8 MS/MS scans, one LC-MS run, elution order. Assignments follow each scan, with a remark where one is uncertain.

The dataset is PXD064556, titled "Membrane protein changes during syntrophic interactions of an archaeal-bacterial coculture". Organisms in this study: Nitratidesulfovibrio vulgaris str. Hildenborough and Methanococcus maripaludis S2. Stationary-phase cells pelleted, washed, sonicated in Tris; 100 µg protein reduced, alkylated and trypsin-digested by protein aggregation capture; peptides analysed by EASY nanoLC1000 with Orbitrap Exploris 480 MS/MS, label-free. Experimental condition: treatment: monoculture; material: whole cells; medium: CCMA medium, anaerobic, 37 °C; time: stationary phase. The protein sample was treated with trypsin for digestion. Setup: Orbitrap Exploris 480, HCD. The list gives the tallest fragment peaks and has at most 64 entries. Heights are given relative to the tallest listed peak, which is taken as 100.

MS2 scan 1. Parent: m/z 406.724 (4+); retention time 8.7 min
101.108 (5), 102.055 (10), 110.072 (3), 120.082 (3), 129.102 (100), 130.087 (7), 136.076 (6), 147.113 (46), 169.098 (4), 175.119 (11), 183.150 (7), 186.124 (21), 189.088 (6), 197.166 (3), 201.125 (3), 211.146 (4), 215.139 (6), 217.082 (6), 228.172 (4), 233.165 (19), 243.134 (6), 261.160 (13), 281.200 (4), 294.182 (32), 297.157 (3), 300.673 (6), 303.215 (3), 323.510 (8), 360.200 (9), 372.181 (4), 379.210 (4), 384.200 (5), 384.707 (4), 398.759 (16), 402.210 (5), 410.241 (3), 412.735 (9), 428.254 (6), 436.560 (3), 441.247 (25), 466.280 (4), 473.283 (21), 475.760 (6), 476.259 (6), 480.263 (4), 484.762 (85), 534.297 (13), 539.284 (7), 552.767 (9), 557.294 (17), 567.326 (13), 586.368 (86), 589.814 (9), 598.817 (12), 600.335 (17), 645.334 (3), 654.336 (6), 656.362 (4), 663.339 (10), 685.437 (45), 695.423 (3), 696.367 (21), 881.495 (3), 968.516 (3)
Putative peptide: GKLEEVSGKETYKR [near certain, 99%]
Chemical formula: C70H118N20O24 | Calculated monoisotopic mass: 1622.8628 Da | Stretches of unproven order: G1-K2
Annotation: 175.119 y1 +R, 303.215 y2 +K, 466.280 y3 +Y, 567.326 y4 +T, 696.367 y5 +E, 412.735 y6(2+) +K, 881.495 y7 +G, 441.247 y7(2+), 968.516 y8 +S, 484.762 y8(2+), 323.510 y8(3+), 534.297 y9(2+) +V, 598.817 y10(2+) +E, 663.339 y11(2+) +E, 186.124 b2 +GK, 428.254 b4 +LE, 557.294 b5 +E, 656.362 b6 +V, 475.760 y8-H2O(2+), 589.814 y10-H2O(2+), 654.336 y11-H2O(2+), 169.098 b2-NH3, 281.200 b3-H2O, 410.241 b4-H2O, 539.284 b5-H2O, 101.108 Imm-K, 102.055 Imm-E, 136.076 Imm-Y, 476.259 y8-H2O(2+) isotope
Apparently also in the isolation window: KVLIANR/2 at m/z 407.27, with 228.172 b2, 360.200 y3, 473.283 y4, 586.368 y5, 685.437 y6

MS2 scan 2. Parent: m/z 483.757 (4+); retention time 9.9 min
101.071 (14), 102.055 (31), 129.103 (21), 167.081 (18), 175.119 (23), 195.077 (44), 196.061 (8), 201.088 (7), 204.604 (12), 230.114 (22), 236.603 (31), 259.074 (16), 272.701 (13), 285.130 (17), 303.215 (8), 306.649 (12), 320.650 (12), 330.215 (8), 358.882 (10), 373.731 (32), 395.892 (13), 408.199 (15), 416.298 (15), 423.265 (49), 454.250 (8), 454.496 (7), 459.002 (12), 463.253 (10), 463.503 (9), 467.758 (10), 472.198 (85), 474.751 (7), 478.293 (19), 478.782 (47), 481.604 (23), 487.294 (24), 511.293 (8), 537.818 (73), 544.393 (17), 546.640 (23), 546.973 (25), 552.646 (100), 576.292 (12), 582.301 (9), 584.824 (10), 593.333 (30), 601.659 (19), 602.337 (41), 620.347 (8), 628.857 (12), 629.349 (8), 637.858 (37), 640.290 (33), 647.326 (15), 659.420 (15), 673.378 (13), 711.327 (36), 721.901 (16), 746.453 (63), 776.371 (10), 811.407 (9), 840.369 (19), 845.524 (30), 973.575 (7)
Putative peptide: EM[+15.9949]GRPAAETQVSDKIKR [near certain, 99%]
Chemical formula: C79H138N26O28S | Calculated monoisotopic mass: 1930.9895 Da | Stretches of unproven order: G3-R4
Annotation: 175.119 y1 +R, 303.215 y2 +K, 416.298 y3 +I, 544.393 y4 +K, 272.701 y4(2+), 659.420 y5 +D, 330.215 y5(2+), 746.453 y6 +S, 373.731 y6(2+), 845.524 y7 +V, 423.265 y7(2+), 973.575 y8 +Q, 487.294 y8(2+), 537.818 y9(2+) +T, 358.882 y9(3+), 602.337 y10(2+) +E, 637.858 y11(2+) +A, 673.378 y12(2+) +A, 721.901 y13(2+) +P, 481.604 y13(3+), 552.646 y15(3+) +GR, 601.659 y16(3+) +M[+15.9949], 478.293 y8-H2O(2+), 478.782 y8-NH3(2+), 593.333 y10-H2O(2+), 628.857 y11-H2O(2+), 629.349 y11-NH3(2+), 259.074 b2-H2O, 472.198 b4-H2O, 236.603 b4-H2O(2+), 285.130 b5-H2O(2+), 640.290 b6-H2O, 320.650 b6-H2O(2+), 711.327 b7-H2O, 840.369 b8-H2O, 102.055 a1, 467.758 prec-CH4SO(4+), 201.088 internal-AE, 230.114 internal-TQ, 101.071 Imm-Q

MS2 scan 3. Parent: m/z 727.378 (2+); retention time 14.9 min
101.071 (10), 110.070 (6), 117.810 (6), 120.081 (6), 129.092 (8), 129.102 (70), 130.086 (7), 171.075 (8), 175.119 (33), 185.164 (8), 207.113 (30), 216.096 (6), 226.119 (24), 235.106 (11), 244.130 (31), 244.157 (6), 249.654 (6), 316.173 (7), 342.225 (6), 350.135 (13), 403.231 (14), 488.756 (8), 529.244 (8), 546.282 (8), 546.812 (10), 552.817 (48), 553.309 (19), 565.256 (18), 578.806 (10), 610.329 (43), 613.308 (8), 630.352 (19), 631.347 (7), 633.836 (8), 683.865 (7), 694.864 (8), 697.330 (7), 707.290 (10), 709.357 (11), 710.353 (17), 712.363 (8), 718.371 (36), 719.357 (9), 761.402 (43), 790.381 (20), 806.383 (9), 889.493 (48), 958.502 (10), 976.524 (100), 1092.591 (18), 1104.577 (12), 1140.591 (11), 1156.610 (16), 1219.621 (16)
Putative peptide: SFDKSKMNIVER [near certain, 99%]
Chemical formula: C62H104N18O20S | Calculated monoisotopic mass: 1452.7395 Da | Stretches of unproven order: N8-I9, V10-E11
Annotation: 175.119 y1 +R, 403.231 y3 +VE, 630.352 y5 +NI, 761.402 y6 +M, 889.493 y7 +K, 976.524 y8 +S, 552.817 y9(2+) +K, 610.329 y10(2+) +D, 683.865 y11(2+) +F, 235.106 b2 +SF, 350.135 b3 +D, 565.256 b5 +KS, 958.502 y8-H2O, 806.383 b7-H2O, 207.113 a2, 718.371 prec-H2O(2+), 244.130 internal-DK, 120.081 Imm-F

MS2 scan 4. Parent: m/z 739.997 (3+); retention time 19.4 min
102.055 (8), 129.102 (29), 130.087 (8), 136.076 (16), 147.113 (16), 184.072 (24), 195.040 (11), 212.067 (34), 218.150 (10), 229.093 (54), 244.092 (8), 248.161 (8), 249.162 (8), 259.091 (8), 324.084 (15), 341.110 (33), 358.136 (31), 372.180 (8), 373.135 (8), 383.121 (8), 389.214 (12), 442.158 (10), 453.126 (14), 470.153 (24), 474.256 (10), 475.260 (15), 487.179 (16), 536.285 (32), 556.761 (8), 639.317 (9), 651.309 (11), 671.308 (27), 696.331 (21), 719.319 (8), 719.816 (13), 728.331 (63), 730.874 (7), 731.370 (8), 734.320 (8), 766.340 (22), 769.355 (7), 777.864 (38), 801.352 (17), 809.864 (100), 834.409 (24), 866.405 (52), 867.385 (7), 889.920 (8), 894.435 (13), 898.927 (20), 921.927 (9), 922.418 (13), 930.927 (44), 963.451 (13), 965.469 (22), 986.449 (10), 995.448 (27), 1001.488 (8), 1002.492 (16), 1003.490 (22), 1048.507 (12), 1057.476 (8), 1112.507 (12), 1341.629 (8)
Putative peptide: NNEELYNTQM[+15.9949]AKDDFGNAK [near certain, 99%]
Chemical formula: C92H140N26O36S | Calculated monoisotopic mass: 2216.9644 Da | Stretches of unproven order: T8-Q9, G16-N17
Annotation: 147.113 y1 +K, 218.150 y2 +A, 389.214 y4 +GN, 536.285 y5 +F, 651.309 y6 +D, 766.340 y7 +D, 894.435 y8 +K, 965.469 y9 +A, 1112.507 y10 +M[+15.9949], 556.761 y10(2+), 671.308 y12(2+) +TQ, 728.331 y13(2+) +N, 809.864 y14(2+) +Y, 866.405 y15(2+) +L, 930.927 y16(2+) +E, 995.448 y17(2+) +E, 229.093 b2 +NN, 358.136 b3 +E, 487.179 b4 +E, 129.102 y1-H2O, 130.087 y1-NH3, 1048.507 y10-CH4SO, 696.331 y13-CH4SO(2+), 719.319 y13-H2O(2+), 719.816 y13-NH3(2+), 777.864 y14-CH4SO(2+), 801.352 y14-NH3(2+), 834.409 y15-CH4SO(2+), 898.927 y16-CH4SO(2+), 921.927 y16-H2O(2+), 922.418 y16-NH3(2+), 963.451 y17-CH4SO(2+), 986.449 y17-H2O(2+), 212.067 b2-NH3, 341.110 b3-NH3, 470.153 b4-NH3, 734.320 prec-NH3(3+), 244.092 internal-NE, 259.091 internal-EE, 372.180 internal-EEL, 373.135 internal-NEE, 102.055 Imm-E, 136.076 Imm-Y

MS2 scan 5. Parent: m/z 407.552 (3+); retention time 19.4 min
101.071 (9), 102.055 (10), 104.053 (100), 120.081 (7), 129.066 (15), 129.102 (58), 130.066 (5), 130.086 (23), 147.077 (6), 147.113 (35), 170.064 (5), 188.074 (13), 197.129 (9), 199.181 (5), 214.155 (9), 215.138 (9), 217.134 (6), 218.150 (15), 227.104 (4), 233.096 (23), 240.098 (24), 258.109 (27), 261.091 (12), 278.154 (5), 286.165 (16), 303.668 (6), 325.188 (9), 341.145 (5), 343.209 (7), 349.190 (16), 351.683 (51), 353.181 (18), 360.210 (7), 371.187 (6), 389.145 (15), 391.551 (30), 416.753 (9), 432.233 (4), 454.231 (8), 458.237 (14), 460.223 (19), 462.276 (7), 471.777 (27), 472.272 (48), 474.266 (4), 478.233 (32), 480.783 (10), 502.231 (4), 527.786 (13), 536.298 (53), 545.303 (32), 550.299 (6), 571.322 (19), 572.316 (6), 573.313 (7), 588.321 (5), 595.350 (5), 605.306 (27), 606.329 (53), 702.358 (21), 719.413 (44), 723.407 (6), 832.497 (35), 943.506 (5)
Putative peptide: MEQIIKEMAK [near certain, 99%]
Chemical formula: C52H93N13O16S2 | Calculated monoisotopic mass: 1219.6305 Da | Stretches of unproven order: none
Annotation: 147.113 y1 +K, 218.150 y2 +A, 349.190 y3 +M, 478.233 y4 +E, 606.329 y5 +K, 303.668 y5(2+), 719.413 y6 +I, 360.210 y6(2+), 832.497 y7 +I, 416.753 y7(2+), 480.783 y8(2+) +Q, 545.303 y9(2+) +E, 261.091 b2 +ME, 389.145 b3 +Q, 502.231 b4 +I, 129.102 y1-H2O, 130.086 y1-NH3, 460.223 y4-H2O, 588.321 y5-H2O, 471.777 y8-H2O(2+), 472.272 y8-NH3(2+), 536.298 y9-H2O(2+), 233.096 a2, 240.098 internal-EQ-H2O, 258.109 internal-EQ, 101.071 Imm-Q, 102.055 Imm-E, 104.053 Imm-M
Apparently also in the isolation window: IPFDAPR/2 at m/z 408.23, with 343.209 y3, 458.237 y4, 605.306 y5, 702.358 y6

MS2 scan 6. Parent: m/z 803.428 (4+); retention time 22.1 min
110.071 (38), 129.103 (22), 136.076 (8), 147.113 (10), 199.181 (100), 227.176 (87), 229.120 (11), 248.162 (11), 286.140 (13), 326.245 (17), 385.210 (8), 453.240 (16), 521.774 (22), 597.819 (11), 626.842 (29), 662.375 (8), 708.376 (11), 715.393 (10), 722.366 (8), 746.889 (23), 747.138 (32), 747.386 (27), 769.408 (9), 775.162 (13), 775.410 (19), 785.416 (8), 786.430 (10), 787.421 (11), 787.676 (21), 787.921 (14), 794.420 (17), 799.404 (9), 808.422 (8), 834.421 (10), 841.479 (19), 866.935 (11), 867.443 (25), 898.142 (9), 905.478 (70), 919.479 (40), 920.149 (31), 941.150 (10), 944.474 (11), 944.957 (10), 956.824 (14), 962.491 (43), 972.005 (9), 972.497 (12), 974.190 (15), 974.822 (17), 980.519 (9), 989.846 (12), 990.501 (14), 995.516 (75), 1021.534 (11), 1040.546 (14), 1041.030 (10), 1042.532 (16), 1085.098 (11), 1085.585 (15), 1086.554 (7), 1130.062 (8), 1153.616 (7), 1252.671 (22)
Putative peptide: IIVEGVVNKKQDGNETAYPIHPSNVM[+15.9949]ITK [near certain, 99%]
Chemical formula: C141H232N38O45S | Calculated monoisotopic mass: 3209.6754 Da | Stretches of unproven order: G5-V6, N8-K9, K10-D12, G13-E15, T16-A17, P19-I20, S23-I27
Annotation: 147.113 y1 +K, 248.162 y2 +T, 808.422 y7, 905.478 y8 +P, 453.240 y8(2+), 1042.532 y9 +H, 521.774 y9(2+), 1252.671 y11 +PI, 626.842 y11(2+), 708.376 y12(2+) +Y, 794.420 y14(2+) +TA, 944.474 y17(2+) +GNE, 1130.062 y20(2+) +KQD, 834.421 y22(3+) +NK, 867.443 y23(3+) +V, 919.479 y25(3+) +GV, 962.491 y26(3+) +E, 995.516 y27(3+) +V, 746.889 y27(4+), 775.162 y28(4+) +I, 227.176 b2 +II, 326.245 b3 +V, 1085.098 b20(2+), 1153.616 b21(2+) +H, 769.408 b21(3+), 129.103 y1-H2O, 841.479 y8-CH4SO, 785.416 y14-H2O(2+), 199.181 a2, 229.120 internal-VE, 286.140 internal-VEG, 385.210 internal-VEGV, 110.071 Imm-H, 136.076 Imm-Y, 747.138 y27(4+) isotope, 747.386 y27(4+) 2nd isotope, 775.410 y28(4+) isotope

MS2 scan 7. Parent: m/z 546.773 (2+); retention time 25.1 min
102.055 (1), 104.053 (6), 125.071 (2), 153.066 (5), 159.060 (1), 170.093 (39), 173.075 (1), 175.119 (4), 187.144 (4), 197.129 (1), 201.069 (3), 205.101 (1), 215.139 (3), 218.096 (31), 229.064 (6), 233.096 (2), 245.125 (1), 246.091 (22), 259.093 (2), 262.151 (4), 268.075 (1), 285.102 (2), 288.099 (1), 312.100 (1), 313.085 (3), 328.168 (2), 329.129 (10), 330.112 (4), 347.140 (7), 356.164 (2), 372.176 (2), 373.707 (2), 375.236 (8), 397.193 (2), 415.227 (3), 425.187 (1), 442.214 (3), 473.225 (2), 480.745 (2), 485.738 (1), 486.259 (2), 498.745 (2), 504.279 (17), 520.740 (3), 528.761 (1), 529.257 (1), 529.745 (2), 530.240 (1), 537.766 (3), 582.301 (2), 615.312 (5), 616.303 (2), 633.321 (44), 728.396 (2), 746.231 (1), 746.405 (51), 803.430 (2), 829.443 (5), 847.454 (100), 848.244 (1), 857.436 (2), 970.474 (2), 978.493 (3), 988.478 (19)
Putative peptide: NMTLEELSR [toss-up, 50%] / NMTIEELSR [toss-up, 50%]
Annotation, assuming the first: 175.119 y1 +R, 262.151 y2 +S, 375.236 y3 +L, 504.279 y4 +E, 633.321 y5 +E, 746.405 y6 +L, 373.707 y6(2+), 847.454 y7 +T, 978.493 y8 +M, 246.091 b2 +NM, 347.140 b3 +T, 245.125 y2-NH3, 615.312 y5-H2O, 728.396 y6-H2O, 829.443 y7-H2O, 415.227 y7-H2O(2+), 480.745 y8-H2O(2+), 229.064 b2-NH3, 329.129 b3-H2O, 330.112 b3-NH3, 442.214 b4-H2O, 218.096 a2, 537.766 prec-H2O(2+), 187.144 internal-TL-CO, 197.129 internal-TL-H2O, 205.101 internal-MT-CO, 215.139 internal-TL, 233.096 internal-MT, 259.093 internal-EE, 372.176 internal-LEE, 473.225 internal-TLEE, 102.055 Imm-E, 104.053 Imm-M

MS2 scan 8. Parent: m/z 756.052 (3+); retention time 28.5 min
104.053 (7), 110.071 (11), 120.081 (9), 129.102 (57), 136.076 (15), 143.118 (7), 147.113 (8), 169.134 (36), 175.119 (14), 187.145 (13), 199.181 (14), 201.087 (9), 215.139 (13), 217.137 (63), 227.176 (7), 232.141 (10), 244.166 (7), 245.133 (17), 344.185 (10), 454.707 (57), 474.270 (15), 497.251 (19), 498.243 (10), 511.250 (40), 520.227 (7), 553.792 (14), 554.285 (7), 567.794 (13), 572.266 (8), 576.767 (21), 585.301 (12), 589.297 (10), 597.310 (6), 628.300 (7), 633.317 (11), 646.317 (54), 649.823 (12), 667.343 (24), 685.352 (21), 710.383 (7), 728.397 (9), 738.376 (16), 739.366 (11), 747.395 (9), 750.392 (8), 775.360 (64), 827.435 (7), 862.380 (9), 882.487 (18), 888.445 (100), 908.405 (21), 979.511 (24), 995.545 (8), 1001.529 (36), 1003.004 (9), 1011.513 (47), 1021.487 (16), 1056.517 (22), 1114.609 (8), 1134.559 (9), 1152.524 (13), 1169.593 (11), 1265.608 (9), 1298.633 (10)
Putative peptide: IMPGIHQNGGM[+15.9949]IIIEGDIEGR [likely, 70%] / IMP[+15.9949]GIHQNGGMIIIEGDIEGR [long shot, 25%]
Annotation, assuming the first: 175.119 y1 +R, 232.141 y2 +G, 474.270 y4 +IE, 589.297 y5 +D, 646.317 y6 +G, 775.360 y7 +E, 888.445 y8 +I, 1001.529 y9 +I, 1114.609 y10 +I, 1011.513 y19(2+), 245.133 b2 +IM, 1152.524 b11, 576.767 b11(2+), 1265.608 b12 +I, 633.317 b12(2+), 572.266 y5-NH3, 628.300 y6-H2O, 979.511 y19-CH4SO(2+), 1003.004 y19-NH3(2+), 217.137 a2, 199.181 internal-II-CO, 227.176 internal-II, 104.053 Imm-M, 110.071 Imm-H